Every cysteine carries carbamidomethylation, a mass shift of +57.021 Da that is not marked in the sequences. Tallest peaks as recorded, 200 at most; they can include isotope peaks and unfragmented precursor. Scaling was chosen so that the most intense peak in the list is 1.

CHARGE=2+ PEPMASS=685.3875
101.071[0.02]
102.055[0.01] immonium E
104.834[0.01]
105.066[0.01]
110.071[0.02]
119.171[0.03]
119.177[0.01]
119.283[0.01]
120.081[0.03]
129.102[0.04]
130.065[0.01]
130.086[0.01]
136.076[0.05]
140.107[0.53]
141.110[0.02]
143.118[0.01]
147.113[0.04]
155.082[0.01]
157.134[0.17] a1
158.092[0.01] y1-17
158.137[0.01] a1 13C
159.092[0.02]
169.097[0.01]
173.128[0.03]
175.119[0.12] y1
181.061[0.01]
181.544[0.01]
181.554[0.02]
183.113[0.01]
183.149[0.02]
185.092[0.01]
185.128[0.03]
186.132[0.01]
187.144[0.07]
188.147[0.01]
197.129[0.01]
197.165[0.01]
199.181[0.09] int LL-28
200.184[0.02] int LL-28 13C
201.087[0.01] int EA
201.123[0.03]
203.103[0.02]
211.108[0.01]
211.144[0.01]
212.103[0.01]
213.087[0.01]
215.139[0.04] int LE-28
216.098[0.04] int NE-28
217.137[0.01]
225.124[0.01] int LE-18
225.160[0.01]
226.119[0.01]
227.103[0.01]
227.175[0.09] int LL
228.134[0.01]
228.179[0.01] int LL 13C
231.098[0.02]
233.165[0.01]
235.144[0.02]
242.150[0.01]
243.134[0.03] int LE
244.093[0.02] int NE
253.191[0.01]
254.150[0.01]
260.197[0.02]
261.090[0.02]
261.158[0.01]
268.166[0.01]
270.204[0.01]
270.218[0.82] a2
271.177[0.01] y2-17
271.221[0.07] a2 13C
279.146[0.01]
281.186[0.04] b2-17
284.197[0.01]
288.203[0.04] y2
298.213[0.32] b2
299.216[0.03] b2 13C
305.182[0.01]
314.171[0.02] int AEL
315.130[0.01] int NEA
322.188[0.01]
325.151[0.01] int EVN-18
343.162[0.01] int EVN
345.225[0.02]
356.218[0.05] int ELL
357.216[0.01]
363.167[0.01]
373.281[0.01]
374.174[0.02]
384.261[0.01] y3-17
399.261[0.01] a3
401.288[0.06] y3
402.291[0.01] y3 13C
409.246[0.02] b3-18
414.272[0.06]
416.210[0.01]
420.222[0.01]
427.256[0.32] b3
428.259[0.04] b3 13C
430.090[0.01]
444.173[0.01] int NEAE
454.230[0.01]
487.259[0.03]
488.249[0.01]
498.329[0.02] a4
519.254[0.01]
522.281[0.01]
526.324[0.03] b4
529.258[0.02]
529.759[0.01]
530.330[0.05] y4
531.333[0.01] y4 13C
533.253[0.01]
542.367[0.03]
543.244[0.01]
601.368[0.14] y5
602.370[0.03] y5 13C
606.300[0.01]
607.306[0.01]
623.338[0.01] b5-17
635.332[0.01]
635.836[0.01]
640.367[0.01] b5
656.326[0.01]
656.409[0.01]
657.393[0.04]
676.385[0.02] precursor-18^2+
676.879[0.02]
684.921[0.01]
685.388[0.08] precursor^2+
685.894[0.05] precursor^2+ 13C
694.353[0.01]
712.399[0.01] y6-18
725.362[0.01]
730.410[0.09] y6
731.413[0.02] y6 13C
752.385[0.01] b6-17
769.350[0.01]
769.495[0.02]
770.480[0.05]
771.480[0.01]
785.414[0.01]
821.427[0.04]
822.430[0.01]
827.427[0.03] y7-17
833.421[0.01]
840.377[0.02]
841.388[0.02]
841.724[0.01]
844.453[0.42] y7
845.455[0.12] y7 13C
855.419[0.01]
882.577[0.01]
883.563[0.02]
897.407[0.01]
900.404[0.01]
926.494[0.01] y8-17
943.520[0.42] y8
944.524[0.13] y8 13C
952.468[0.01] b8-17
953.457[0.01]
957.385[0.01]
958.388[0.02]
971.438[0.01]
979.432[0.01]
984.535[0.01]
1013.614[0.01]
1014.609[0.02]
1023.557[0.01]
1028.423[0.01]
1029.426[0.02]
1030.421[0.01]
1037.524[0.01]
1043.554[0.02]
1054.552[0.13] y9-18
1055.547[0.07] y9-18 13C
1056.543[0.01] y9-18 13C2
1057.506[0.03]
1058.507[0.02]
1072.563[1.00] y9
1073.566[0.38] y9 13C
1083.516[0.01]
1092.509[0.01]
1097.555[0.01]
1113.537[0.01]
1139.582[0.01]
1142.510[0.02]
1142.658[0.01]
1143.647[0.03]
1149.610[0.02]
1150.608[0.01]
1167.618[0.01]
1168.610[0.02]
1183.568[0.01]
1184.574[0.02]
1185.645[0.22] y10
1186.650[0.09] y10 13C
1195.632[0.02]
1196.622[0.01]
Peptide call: K[Propionyl]LEVNEAELLR 0.90
Modified residues: propionylation on K1; Calculated mass: 1368.7613 Da; Precursor mass error: -0.6 ppm; Explained intensity: 70%; Bonds covered: 10 of 10; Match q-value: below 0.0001; Protein: Caveolae-associated protein 1 (CAVIN1, Q6NZI2); Precursor neutral mass: 1368.760 Da

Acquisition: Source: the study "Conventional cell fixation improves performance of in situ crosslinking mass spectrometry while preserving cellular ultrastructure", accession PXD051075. Organisms in this study: Escherichia coli and Homo sapiens. Conditions of this sample: strain: A549; material: cells; treatment: 4% formaldehyde fixation; dose: 1 mM labeling reagent; time: 30 min labeling; medium: Ham's F-12K with 10% FBS. The protease here was trypsin. Measured on Orbitrap Eclipse (HCD).